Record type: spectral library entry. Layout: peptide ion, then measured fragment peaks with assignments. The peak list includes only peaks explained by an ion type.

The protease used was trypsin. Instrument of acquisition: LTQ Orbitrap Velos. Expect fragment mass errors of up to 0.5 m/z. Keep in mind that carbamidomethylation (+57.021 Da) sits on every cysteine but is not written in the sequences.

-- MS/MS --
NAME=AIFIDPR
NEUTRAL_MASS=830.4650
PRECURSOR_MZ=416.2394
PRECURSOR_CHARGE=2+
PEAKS
1. [647.43,100] [y5]
2. [272.27,76] [y2]
3. [324.37,60] [y5(2+)]
4. [185.08,40] [b2]
5. [500.33,29] [y4]
6. [157.14,29] [a2 or y1-H2O]
7. [560.33,28] [b5]
8. [648.45,22] [y5+i]
9. [332.34,19] [b3]
10. [387.22,17] [y3]
11. [445.33,11] [b4]
12. [561.34,9] [b5+i]
13. [380.64,9] [y6(2+)]
14. [501.44,6] [y4+i]
15. [175.17,6] [y1]
ID confidence: high, 99%

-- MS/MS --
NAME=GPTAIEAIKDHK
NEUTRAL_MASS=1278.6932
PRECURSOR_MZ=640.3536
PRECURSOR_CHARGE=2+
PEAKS
1. [996.64,100] [b10]
2. [822.52,75] [y7-H2O]
3. [840.58,71] [y7]
4. [997.73,47] [b10+i]
5. [567.51,39] [b11(2+)]
6. [1133.72,38] [b11]
7. [953.69,37] [y8]
8. [266.24,37] [y2-H2O]
9. [284.33,34] [y2]
10. [693.57,34] [y6-H2O]
11. [711.56,33] [y6]
12. [841.57,32] [y7+i]
13. [753.46,30] [b8]
14. [509.31,30] [y4-H2O]
15. [881.59,26] [b9]
16. [309.24,22] [b4-H2O]
17. [935.70,22] [y8-H2O]
18. [422.36,20] [b5-H2O]
19. [954.67,19] [y8+i]
20. [399.34,19] [y3]
21. [712.47,17] [y6+i]
22. [327.29,17] [b4]
23. [1024.81,16] [y9]
24. [735.54,15] [b8-H2O]
25. [440.40,14] [b5]
26. [1134.74,12] [b11+i]
27. [238.17,10] [b3-H2O]
28. [1115.62,9] [b11-H2O]
29. [1125.76,7] [y10]
30. [228.27,5] [a3]
ID confidence: high, 99%

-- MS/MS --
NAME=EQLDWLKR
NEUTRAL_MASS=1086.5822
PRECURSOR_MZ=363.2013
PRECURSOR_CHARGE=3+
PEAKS
1. [301.94,100] [y4(2+)]
2. [415.84,75] [y6(2+)]
3. [416.45,72] [y3]
4. [240.16,49] [y5(3+) or b2-H2O]
5. [303.25,20] [y2]
6. [359.35,13] [y5(2+)]
7. [175.21,8] [y1]
8. [417.41,8] [y3+i]
9. [208.81,6] [y3(2+)]
10. [486.44,6] [b4]
ID confidence: high, 99%